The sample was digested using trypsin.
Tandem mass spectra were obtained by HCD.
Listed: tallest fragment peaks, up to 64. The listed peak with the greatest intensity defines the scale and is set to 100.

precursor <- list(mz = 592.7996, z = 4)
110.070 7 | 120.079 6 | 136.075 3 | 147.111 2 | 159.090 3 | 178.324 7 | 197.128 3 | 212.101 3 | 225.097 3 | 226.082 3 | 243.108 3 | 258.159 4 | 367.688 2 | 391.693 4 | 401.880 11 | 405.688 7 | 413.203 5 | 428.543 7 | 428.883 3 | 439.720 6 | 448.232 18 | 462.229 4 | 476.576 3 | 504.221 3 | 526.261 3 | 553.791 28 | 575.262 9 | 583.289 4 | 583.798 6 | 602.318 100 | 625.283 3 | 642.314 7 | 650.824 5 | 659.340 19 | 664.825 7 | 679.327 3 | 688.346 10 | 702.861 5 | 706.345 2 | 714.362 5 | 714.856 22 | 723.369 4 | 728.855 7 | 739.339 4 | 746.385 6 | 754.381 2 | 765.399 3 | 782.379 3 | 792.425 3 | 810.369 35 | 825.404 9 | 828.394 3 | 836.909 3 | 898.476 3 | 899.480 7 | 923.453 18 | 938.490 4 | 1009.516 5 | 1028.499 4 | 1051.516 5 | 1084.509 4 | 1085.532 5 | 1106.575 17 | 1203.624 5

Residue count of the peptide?
Length: 20 residues.

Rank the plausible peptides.
MGWHLNALQNPPALHIAC[Nethylmaleimide]TR (prob. 99%)

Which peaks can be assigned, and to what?
504.221 → y3
575.262 → y4
688.346 → y5
825.404 → y6
413.203 → y6++
938.490 → y7
1009.516 → y8
1106.575 → y9
553.791 → y9++
1203.624 → y10
602.318 → y10++
401.880 → y10+++
659.340 → y11++
723.369 → y12++
746.385 → y19+++
625.283 → b5
739.339 → b6
810.369 → b7
405.688 → b7++
923.453 → b8
462.229 → b8++
1051.516 → b9
526.261 → b9++
583.289 → b10++
258.159 → y2-H2O
650.824 → y11-NH3++
714.362 → y12-H2O++
714.856 → y12-NH3++
782.379 → a7
212.101 → int(NP)
243.108 → int(QN)
110.070 → imm H
159.090 → imm W

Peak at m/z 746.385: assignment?
The peak at m/z 746.385 comes from y19+++, that is, the last 19 residues (GWHLNALQNPPALHIACTR), charge 3+.

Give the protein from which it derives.
sphinganine-1-phosphate aldolase (RHTO0S_06e00496g, A0A061B0X5, Rhodotorula toruloides), residues 479 to 498; number of other genes with the same peptide: 3.